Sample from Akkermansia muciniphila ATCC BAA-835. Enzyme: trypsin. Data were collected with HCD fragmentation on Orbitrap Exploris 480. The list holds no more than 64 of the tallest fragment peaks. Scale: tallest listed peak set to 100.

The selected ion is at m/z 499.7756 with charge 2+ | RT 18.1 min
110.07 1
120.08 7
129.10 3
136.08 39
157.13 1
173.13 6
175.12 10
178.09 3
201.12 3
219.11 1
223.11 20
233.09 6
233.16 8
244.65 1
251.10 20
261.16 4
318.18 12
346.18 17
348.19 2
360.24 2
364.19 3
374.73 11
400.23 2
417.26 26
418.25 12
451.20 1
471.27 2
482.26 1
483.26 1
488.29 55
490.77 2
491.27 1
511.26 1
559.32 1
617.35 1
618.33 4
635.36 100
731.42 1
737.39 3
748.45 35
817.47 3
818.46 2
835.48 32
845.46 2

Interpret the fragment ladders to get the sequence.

Since the precursor at m/z 499.7756 has charge 2+, its neutral mass is 997.537 Da.

y series, C-terminal residue first, counted from water plus a proton (19.018):
y1 175.12: +156.10 = R
y3 360.24: +185.12 = a mass that would fit G + K
y4 417.26: +57.02 = G
y5 488.29: +71.03 = A
y6 635.36: +147.07 = F
y7 748.45: +113.09 = L/I
y8 835.48: +87.03 = S
Spacing between the final y ion and MH+: 163.06 = Y

The b ions, taken from the N-terminus, build up from a proton (1.007):
b2 251.10: +250.09 = a mass that would fit C + F, or S + Y
b3 364.19: +113.09 = L/I
b4 511.26: +147.07 = F

These singly charged ions give only part of the sequence: YSLFAG<185.12>R. Mass does not tell L from I, so L stands for either.

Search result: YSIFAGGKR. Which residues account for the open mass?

185.12 Da is GK, whose residues add up to 185.116.
Its calculated mass is 997.535 Da, and the precursor gives 997.537.

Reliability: near certain, 99%
Identified fragments: 175.12 y1 | 360.24 y3 | 417.26 y4 | 488.29 y5 | 244.65 y5²⁺ | 635.36 y6 | 318.18 y6²⁺ | 748.45 y7 | 374.73 y7²⁺ | 835.48 y8 | 418.25 y8²⁺ | 251.10 b2 | 364.19 b3 | 511.26 b4 | 400.23 y4-NH3 | 471.27 y5-NH3 | 618.33 y6-NH3 | 731.42 y7-NH3 | 817.47 y8-H2O | 233.09 b2-H2O | 346.18 b3-H2O | 223.11 a2 | 483.26 a4 | 490.77 precursor-H2O²⁺ | 491.27 precursor-NH3²⁺ | 173.13 internal SI-CO | 201.12 internal SI | 219.11 internal FA | 233.16 internal IF-CO | 261.16 internal IF | 348.19 internal SIF | 120.08 imm F | 136.08 imm Y